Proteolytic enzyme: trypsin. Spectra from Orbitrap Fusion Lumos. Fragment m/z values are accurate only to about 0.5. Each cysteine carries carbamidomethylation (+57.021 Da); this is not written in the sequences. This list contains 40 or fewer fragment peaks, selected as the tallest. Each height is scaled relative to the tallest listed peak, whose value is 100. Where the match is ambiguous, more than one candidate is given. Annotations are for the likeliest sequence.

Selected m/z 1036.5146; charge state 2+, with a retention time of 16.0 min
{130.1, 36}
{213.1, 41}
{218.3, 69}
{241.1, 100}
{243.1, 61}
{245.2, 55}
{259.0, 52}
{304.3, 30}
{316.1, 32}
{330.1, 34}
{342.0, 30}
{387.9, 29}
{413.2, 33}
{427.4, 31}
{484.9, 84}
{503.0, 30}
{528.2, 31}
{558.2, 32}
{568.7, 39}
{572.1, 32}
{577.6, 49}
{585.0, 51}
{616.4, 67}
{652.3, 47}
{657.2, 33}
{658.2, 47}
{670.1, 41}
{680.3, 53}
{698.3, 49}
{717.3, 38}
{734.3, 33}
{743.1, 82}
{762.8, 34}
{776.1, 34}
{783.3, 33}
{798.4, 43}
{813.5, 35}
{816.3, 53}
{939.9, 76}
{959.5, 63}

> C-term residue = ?
K (lysine).

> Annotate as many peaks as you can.
218.3 → y2
959.5 → y8
259.0 → b2
387.9 → b3
503.0 → b4
616.4 → b5
816.3 → b7
241.1 → b2-H2O
798.4 → b7-H2O

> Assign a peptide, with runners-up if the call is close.
EEEDLEALIAHFQTLDAK
Posterior probability: 99%
Could also be: none

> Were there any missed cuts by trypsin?
No, none.

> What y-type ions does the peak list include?
y2 and y8.

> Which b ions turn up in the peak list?
b2, b3, b4, b5 and b7.

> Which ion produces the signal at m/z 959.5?
The m/z 959.5 peak is y8, meaning the last 8 residues (HFQTLDAK), charge 1+.